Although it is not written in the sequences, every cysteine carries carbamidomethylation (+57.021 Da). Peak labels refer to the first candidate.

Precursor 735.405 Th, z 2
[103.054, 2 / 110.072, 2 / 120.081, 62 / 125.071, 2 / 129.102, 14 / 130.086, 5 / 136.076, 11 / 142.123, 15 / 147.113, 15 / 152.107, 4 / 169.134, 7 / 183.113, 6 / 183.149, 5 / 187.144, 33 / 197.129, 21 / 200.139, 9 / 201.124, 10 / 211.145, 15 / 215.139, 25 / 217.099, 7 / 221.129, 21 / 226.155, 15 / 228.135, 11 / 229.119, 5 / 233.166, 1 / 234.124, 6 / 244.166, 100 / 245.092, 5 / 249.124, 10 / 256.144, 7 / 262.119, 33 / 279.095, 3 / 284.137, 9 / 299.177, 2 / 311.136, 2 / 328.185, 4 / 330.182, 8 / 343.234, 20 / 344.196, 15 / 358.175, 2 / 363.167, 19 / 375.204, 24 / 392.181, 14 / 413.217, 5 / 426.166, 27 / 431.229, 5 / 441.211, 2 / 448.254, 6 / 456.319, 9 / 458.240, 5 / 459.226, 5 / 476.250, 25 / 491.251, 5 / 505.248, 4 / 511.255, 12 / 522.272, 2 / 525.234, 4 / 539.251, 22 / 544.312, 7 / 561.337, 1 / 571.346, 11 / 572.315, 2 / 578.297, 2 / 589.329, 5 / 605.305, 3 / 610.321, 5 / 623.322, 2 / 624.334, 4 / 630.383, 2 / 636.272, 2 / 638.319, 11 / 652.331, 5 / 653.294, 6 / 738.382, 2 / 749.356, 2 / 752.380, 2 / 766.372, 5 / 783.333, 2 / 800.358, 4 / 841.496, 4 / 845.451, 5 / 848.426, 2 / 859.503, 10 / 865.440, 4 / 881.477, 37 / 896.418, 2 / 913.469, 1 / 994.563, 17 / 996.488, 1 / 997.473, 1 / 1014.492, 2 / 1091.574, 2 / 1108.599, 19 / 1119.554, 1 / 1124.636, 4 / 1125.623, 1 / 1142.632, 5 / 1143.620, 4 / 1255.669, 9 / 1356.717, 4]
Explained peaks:
147.11  y1
244.17  y2
343.23  y3
456.32  y4
571.35  y5
881.48  y7
994.56  y8
1108.60  y9
1255.67  y10
1356.72  y11
215.14  b2
476.25  b4
589.33  b5
1014.49  b8
129.10  y1-H2O
130.09  y1-NH3
226.16  y2-H2O
1091.57  y9-NH3
197.13  b2-H2O
344.20  b3-H2O
458.24  b4-H2O
459.23  b4-NH3
996.49  b8-H2O
997.47  b8-NH3
187.14  a2
448.25  a4
561.34  a5
200.14  NL-CO internal
201.12  DI-CO internal
221.13  TF-CO internal
228.14  NL internal
229.12  DI internal
234.12  FN-CO internal
249.12  TF internal
262.12  FN internal
279.10  YD internal
328.19  DIV internal
363.17  TFN internal
375.20  FNL internal
392.18  YDI internal
426.17  FYD internal
491.25  YDIV internal
522.27  FNLF internal
539.25  LFYD internal
120.08  imm. F
136.08  imm. Y
Match: ITFNLFYDIVPK (prob. 0.99)
Modifications: none; Formula: C73H108N14O18; Monoisotopic mass: 1468.7966 Da; Intensity explained: 75%; Backbone bonds with an ion: 10 of 11; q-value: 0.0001; Taxon: Verticillium dahliae; Neutral mass: 1468.795 Da; Residues whose order the peaks leave open: F6-Y7

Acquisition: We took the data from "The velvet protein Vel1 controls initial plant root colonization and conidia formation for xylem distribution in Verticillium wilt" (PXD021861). Sample: Verticillium dahliae JR2. Cleaved with trypsin. The mass spectrometer used for acquisition was Q Exactive HF. Fragment m/z values are singly charged equivalents where a charge could be assigned, and as recorded otherwise.